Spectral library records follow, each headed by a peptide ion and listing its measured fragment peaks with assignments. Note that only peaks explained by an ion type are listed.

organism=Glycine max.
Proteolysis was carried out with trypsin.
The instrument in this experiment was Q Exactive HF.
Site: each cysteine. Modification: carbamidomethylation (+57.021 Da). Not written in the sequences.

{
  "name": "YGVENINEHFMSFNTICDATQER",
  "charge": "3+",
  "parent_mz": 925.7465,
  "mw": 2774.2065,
  "MZ": [193.096,200.139,201.123,216.097,221.092,228.133,229.118,244.092,285.136,320.161,381.152,533.270,604.303,719.331,879.361,992.437,1093.498,1190.508,1207.549,1441.633,1572.684],
  "rel": [62,46,56,63,441,62,57,50,45,80,66,82,456,343,999,367,83,88,78,193,75],
  "assignment": ["a2","int NI-CO","int VE-CO","int NT","b2","int NI","int VE","int EN","int HF","b3","int NEH","y4","y5","y6","y7","y8","y9","y10-NH3","y10","y12","y13"]
}
Probability correct: 0.99

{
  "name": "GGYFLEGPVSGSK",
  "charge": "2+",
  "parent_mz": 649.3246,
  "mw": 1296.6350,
  "MZ": [120.081,127.087,129.102,130.086,136.076,147.113,155.081,169.134,197.129,215.139,226.119,234.145,243.133,244.131,254.150,278.113,283.143,291.166,311.139,378.198,397.187,425.182,574.319,631.341,742.375,760.383,873.467,1020.539],
  "rel": [379,68,148,43,999,94,66,46,32,60,29,29,61,30,31,266,70,93,38,205,79,44,80,279,90,255,171,57],
  "assignment": ["imm F","int GP-CO","y1-H2O","y1-NH3","imm Y","y1","int GP","int PV-CO","int PV","int LE-CO","int VSG-H2O","y2","int LE","int VSG","int GPV","b3","int YF-CO","y3","int YF","y4","a4","b4","y6","y7","y8-H2O","y8","y9","y10"]
}
Probability correct: 0.99

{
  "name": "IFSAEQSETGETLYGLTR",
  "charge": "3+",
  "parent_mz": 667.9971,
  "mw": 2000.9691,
  "MZ": [159.076,175.119,187.072,187.144,199.071,215.139,217.081,233.165,240.098,258.107,259.140,261.160,270.108,276.167,288.116,329.146,330.182,348.193,389.251,401.217,416.177,429.247,435.188,446.272,548.269,592.310,609.336,676.328,722.419,823.469,952.517,991.523,1009.532,1092.565,1110.582,1308.646,1326.653],
  "rel": [101,155,62,104,46,67,33,325,54,43,87,170,97,89,146,40,39,55,63,50,51,36,38,627,46,53,999,56,276,295,67,54,148,50,99,43,38],
  "assignment": ["int SA","y1","int GE","int TL-CO","int SE-H2O","int TL","int SE","a2","int EQ-H2O","int EQ","y2-NH3","b2","int SAE-H2O","y2","int SAE","int AEQ","b3-H2O","b3","y3","b4-H2O","int SAEQ","y4-NH3","int FSAE","y4","b5","y5-NH3","y5","b6","y6","y7","y8","y9-H2O","y9","y10-H2O","y10","y12-H2O","y12"]
}
Probability correct: 0.99

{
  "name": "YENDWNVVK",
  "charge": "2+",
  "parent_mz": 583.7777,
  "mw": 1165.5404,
  "MZ": [84.045,84.081,87.056,102.056,129.102,130.086,136.076,147.113,159.091,186.124,214.118,230.077,246.181,265.118,293.113,301.127,345.249,400.198,416.154,459.292,530.198,645.372,760.391,874.440,1003.486],
  "rel": [34,77,21,43,104,71,999,105,54,18,29,30,65,304,89,32,29,20,45,46,53,41,19,85,41],
  "assignment": ["imm E-H2O","imm K-NH3","imm N","imm E","y1-H2O","y1-NH3","imm Y","y1","imm W","int NV-CO","int NV","int ND","y2","a2","b2","int WN","y3","int WNV","int NDW","y4","int NDWN","y5","y6","y7","y8"]
}
Probability correct: 0.99

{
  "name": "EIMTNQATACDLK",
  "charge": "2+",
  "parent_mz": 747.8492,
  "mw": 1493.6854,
  "MZ": [104.053,129.102,130.086,133.043,147.113,205.100,215.084,215.139,216.098,225.123,233.095,243.108,243.133,260.196,276.065,314.145,329.125,344.156,347.101,347.136,356.163,374.174,375.223,415.191,448.147,457.214,517.244,535.254,571.251,606.291,699.307,700.298,707.338,778.375,889.409,906.432,1020.479,1121.525,1252.567],
  "rel": [426,102,79,16,155,94,67,999,73,107,146,77,490,236,76,41,16,46,69,16,102,44,102,38,55,61,16,193,17,219,35,18,321,313,110,109,152,185,134],
  "assignment": ["imm M","y1-H2O","y1-NH3","imm C(cam)","y1","int MT-CO","int MT-H2O","a2","int TN","b2-H2O","int MT","int NQ","b2","y2","int CD","int NQA","int MTN-H2O","int TNQ","int ACD","int MTN","b3-H2O","b3","y3","int TNQA","int TACD","b4-H2O","y4-H2O","y4","b5-H2O","y5","b6-H2O","b6-NH3","y6","y7","b8","y8","y9","y10","y11"]
}
Probability correct: 0.99